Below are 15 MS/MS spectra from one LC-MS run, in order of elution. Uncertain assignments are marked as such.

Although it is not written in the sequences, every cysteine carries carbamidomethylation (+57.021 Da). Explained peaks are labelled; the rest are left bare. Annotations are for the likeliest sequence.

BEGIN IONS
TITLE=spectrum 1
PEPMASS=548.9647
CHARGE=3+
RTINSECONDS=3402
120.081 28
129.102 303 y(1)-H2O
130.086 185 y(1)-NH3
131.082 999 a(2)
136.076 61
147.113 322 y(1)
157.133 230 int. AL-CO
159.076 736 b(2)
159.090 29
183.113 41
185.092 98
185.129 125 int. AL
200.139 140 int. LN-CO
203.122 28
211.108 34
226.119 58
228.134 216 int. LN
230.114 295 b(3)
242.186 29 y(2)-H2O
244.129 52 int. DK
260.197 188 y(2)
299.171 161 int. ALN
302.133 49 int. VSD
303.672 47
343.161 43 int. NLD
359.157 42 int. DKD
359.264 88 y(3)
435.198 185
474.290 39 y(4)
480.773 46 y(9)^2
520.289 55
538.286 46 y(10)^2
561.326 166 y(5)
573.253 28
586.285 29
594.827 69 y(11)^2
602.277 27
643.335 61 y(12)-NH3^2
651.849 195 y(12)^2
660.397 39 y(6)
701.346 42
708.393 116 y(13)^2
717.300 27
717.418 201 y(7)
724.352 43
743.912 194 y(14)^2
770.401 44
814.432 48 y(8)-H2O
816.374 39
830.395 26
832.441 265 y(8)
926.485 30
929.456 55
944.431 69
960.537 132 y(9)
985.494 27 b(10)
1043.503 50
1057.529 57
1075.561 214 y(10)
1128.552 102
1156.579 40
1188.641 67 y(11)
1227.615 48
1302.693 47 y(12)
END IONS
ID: SAALNLDKDGVSDVIK, 0.99
Precursor mass error: -0.5 ppm
From protein: Foldase protein PrsA (prsA, Q8CVC6)
Residues: 204-219
Stretches of unproven order: S1-A2

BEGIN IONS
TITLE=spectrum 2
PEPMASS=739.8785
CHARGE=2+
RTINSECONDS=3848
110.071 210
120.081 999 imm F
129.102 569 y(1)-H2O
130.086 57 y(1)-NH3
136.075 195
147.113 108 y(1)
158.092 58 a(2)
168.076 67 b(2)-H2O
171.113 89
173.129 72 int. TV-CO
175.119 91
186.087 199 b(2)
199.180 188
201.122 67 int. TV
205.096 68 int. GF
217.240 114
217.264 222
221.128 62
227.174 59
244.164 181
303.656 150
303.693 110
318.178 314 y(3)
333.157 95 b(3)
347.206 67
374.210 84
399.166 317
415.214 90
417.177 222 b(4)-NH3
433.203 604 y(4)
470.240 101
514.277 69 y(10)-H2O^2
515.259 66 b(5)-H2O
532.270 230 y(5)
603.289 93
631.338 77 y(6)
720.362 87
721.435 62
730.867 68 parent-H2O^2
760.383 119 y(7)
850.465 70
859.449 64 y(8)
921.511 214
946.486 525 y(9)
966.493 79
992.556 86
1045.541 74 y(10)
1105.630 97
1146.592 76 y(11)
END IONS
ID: QGFTVSVEVVN[Deamidated]GNK, 0.98
Precursor mass error: +0.8 ppm
From protein: Efflux RND transporter periplasmic adaptor subunit (IGS65_003825, A0AAX1K4G5)
Residues: 340-353
Stretches of unproven order: Q1-G2, G12-N13

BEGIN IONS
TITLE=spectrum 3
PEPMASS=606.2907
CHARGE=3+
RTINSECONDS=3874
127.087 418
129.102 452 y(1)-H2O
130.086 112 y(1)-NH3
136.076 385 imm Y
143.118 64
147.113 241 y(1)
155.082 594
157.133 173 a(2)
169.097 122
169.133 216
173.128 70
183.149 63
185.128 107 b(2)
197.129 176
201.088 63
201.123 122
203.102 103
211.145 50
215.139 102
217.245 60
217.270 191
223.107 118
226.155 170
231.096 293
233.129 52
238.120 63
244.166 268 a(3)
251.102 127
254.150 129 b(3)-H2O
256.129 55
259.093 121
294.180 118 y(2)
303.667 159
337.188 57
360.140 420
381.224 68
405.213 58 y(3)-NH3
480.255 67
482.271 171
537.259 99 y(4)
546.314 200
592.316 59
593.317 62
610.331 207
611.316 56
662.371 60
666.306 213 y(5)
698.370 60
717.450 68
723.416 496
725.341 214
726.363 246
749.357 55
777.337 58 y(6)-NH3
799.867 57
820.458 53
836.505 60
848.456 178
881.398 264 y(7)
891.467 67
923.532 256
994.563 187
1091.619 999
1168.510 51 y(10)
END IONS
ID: LASYLTSAESQEN[Deamidated]QFK, 0.65; LASYLTSAESQENQ[Deamidated]FK, 0.25
From protein: Maltose/maltodextrin ABC transporter, sugar-binding protein MalX (malX, Q8DT28)
Residues: 314-329

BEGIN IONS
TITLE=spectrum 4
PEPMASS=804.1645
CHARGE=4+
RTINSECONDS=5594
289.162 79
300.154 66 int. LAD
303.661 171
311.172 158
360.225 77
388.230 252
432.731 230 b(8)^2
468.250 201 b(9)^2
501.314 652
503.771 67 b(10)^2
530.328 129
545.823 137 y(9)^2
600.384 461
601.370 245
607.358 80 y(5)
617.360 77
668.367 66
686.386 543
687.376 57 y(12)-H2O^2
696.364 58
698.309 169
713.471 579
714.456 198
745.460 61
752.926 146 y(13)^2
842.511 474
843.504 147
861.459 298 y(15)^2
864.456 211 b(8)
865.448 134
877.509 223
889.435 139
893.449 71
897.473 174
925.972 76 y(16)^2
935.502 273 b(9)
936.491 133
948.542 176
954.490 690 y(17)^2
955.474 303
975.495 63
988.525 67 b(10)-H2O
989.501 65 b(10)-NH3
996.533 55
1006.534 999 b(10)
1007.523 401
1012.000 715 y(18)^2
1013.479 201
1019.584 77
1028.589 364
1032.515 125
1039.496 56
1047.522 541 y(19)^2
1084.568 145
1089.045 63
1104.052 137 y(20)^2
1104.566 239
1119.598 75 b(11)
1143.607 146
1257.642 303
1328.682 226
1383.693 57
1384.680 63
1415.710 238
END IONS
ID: IIAHSVQDAALADGEGCLSVDRVVEGYVIR via the M+1 peak, 0.90
From protein: Peptide deformylase (def, Q8DWC2)
Residues: 115-144
Stretches of unproven order: I1-D8, G16-C17, L18-D21, R22-E25, G26-R30

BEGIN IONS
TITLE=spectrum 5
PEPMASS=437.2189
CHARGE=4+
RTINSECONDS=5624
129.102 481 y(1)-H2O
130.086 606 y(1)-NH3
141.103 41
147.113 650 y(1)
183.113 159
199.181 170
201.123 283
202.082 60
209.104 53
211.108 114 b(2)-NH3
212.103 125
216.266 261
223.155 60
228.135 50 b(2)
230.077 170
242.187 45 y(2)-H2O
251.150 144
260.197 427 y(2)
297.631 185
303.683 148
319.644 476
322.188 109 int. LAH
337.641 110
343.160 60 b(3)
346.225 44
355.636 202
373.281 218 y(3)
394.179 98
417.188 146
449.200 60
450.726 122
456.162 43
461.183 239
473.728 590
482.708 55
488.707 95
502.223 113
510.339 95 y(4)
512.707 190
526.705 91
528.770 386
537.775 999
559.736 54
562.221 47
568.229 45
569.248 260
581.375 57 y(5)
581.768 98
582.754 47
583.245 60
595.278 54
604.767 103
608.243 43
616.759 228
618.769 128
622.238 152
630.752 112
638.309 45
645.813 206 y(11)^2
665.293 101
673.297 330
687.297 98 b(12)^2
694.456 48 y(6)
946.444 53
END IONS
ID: INDLTDPNMLAHLLK and a calcium ion in place of two protons (+37.947 Da), position not fixed by the fragments, 0.90
From protein: Glyceraldehyde-3-phosphate dehydrogenase (gapC, Q8DVV3)
Residues: 32-46

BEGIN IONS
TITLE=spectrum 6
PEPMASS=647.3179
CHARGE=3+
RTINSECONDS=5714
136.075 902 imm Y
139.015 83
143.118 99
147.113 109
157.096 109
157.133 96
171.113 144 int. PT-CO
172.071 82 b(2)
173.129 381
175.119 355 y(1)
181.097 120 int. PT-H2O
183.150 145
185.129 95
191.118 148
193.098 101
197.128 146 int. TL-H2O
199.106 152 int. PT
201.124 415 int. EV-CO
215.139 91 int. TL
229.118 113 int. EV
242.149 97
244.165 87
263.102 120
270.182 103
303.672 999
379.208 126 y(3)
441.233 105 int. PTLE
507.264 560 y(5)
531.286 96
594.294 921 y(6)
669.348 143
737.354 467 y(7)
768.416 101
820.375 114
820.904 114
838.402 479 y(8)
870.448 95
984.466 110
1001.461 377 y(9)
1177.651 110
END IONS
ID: GNPTLEVEVYTE[Methyl]SGAFGR, 0.40

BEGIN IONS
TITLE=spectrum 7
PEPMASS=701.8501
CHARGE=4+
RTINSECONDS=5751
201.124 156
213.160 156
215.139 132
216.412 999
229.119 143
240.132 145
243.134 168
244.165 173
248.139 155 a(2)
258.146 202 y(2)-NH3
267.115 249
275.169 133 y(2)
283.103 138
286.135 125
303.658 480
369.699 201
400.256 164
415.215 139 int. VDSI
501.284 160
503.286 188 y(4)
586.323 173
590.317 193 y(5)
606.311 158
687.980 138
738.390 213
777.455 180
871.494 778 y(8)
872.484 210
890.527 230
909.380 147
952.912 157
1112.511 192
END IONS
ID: QFLGNMDKPDVDSIDGLSPAISIDQK via the M+1 peak, 0.50; QFLGN[Deamidated]MDKPDVDSIDGLSPAISIDQK, 0.05

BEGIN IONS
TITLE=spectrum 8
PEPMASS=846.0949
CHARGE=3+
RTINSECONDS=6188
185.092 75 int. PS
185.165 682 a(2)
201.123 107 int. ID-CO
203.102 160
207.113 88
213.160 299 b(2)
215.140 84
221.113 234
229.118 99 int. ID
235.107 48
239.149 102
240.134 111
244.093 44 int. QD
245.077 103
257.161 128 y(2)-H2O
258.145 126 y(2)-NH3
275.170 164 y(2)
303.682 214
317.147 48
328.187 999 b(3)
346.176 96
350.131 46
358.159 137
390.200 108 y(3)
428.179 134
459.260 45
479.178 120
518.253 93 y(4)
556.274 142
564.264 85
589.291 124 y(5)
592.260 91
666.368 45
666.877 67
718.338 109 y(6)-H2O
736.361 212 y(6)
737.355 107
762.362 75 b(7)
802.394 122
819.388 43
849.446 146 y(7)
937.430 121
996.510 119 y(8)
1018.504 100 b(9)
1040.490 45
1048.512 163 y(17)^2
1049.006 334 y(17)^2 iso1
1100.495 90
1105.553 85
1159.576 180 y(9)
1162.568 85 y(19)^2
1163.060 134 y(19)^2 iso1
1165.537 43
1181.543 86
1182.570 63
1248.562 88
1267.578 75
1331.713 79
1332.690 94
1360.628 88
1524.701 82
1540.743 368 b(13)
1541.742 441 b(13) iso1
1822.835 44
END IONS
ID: VIDLPSDQKPYVYFIFAQDQK + a sodium ion in place of a proton (+21.982 Da) (site open), 0.90

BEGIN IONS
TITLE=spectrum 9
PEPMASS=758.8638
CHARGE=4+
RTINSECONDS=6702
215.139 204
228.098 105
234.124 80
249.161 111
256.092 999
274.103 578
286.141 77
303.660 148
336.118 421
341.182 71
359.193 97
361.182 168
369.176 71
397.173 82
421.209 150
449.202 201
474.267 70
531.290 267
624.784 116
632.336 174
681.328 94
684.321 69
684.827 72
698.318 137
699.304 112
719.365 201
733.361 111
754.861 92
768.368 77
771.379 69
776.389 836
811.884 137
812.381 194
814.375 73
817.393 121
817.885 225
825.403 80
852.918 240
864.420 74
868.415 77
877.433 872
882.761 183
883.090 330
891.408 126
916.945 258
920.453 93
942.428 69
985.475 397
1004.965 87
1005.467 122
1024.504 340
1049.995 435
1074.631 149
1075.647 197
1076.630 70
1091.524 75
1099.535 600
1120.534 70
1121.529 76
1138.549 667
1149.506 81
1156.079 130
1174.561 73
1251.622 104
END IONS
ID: unidentified

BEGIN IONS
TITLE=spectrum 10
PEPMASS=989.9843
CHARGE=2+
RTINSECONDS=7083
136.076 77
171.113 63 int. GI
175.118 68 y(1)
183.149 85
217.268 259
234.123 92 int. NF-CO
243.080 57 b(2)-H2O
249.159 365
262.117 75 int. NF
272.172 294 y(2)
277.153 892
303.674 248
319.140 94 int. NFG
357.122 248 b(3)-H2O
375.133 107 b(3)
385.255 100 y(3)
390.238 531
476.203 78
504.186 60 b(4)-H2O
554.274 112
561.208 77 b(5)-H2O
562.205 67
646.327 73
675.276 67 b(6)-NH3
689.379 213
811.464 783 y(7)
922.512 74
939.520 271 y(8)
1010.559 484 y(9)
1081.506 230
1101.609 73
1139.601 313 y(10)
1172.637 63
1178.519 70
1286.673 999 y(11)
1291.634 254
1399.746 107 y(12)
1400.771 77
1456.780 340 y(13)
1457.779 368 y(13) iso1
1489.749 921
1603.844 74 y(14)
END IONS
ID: EMNFGIFEAQPESLLPR via the M+1 peak, 0.90
From protein: Histidine phosphatase family protein (IGS65_002735, A0AAX1K3P8)
Residues: 82-98
Stretches of unproven order: E1-N3, P11-L14

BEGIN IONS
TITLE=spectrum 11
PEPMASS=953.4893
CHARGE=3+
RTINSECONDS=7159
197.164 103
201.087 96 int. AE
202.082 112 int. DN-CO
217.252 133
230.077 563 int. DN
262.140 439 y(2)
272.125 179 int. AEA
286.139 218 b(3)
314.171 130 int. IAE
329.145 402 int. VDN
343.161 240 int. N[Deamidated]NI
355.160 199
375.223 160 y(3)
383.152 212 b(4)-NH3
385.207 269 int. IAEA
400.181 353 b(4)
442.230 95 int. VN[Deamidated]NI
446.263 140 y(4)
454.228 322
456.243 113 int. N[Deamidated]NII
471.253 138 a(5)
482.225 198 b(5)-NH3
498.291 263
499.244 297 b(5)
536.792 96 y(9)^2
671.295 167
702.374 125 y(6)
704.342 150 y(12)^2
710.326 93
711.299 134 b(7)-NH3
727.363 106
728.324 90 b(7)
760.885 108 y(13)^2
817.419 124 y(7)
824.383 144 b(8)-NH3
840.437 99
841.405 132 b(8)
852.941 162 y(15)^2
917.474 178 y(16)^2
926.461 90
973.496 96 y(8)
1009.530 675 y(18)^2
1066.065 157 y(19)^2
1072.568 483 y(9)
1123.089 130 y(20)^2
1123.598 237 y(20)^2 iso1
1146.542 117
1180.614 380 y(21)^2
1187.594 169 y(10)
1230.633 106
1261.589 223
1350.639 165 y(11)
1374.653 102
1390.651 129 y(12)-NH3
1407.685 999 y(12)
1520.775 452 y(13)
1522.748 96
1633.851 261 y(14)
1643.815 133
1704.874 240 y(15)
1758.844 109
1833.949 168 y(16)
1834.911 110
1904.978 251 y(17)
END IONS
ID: AVDNVN[Deamidated]NIIAEALIGYDVRDQQAIDK, 0.75; AVDNVNN[Deamidated]IIAEALIGYDVRDQQAIDK, 0.25
From protein: Enolase (eno, Q8DTS9)
Residues: 67-92

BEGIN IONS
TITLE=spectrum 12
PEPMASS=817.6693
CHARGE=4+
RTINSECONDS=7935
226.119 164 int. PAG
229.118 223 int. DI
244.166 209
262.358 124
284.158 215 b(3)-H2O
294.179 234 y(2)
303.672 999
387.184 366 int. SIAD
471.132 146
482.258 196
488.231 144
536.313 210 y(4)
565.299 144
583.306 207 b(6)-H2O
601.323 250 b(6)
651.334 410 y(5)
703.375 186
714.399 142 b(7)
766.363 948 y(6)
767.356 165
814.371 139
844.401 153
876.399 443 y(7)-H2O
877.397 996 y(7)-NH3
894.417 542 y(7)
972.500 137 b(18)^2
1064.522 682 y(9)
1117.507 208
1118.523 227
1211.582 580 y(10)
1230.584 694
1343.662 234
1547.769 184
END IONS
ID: ITSIADIPAGYIDKENELIFGIQN[Deamidated]DELFK, 0.90
Precursor mass error: -3.6 ppm
From protein: Formate acetyltransferase (pfl, Q59934)
Residues: 79-107
Stretches of unproven order: I1-D6, P8-L18, G21-I22, E26-L27, F28-K29

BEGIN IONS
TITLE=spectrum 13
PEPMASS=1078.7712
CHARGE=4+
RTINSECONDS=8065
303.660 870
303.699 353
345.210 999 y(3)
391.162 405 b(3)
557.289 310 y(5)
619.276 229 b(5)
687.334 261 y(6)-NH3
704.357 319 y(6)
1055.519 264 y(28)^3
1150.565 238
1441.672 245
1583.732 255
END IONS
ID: EFNIDLIMTAPSVVYHVYTTDGERLEVSN[Deamidated]PSEFPDPTK, 0.30; EFNIDLIMTAPSVVYHVYTTDGERLEVSNPSEFPDPTK via the M+1 peak, 0.25

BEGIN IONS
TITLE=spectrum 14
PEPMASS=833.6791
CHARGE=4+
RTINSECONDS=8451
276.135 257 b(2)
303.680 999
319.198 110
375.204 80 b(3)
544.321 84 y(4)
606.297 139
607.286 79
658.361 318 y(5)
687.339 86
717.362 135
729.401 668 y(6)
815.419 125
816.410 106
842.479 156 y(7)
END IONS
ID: FQVTQTELLEICHDIFSQADLLANQQIR via the M+1 peak, 0.60

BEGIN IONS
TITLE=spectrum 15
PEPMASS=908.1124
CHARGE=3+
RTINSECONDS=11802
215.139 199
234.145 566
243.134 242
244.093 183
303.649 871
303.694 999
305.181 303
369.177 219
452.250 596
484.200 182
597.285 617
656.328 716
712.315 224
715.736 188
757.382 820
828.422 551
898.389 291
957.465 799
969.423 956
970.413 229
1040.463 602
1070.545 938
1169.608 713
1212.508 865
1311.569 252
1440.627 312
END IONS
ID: no confident match

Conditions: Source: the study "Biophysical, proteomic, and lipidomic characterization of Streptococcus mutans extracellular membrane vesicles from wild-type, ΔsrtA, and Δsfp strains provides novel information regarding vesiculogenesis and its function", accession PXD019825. The origin of the sample is Streptococcus mutans serotype C. The sample: material: cytoplasmic membrane; medium: Terleckyj defined medium; genotype: wild type. The peptides come from proteins digested with trypsin. Measured on Q Exactive HF.